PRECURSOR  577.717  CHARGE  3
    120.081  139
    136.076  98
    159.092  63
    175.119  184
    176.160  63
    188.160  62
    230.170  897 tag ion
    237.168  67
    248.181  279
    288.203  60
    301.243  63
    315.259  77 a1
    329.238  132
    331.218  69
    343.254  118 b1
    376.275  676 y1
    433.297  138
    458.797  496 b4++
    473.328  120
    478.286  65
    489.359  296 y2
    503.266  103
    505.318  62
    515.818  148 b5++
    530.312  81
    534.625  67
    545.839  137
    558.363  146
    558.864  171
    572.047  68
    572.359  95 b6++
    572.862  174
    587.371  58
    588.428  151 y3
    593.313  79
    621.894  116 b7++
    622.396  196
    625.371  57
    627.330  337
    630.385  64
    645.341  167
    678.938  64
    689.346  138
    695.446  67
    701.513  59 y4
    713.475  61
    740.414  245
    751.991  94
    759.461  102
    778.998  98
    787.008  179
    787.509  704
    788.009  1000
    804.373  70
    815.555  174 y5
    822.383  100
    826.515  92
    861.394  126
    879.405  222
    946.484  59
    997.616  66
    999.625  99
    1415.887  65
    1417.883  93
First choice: [+229.1629]-LK[+229.1629]TDNLVLK[+229.1629] (confidence 99%)
Modified residues: a TMT 6/10/11-plex tag on the N-terminus, a TMT 6/10/11-plex tag on K2 and a TMT 6/10/11-plex tag on K9 | Elemental formula: C71[13C]12H146N15[15N]3O20 | Monoisotopic mass: 1730.1274 Da | Intensity explained: 31% | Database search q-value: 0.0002 | Neutral mass: 1730.129 Da | Stretches of unproven order: K2-D4

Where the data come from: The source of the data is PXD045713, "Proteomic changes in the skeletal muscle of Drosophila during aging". Sampled organism(s): Drosophila melanogaster. The sample was digested using trypsin. Instrument: Orbitrap Fusion (fragmentation by HCD).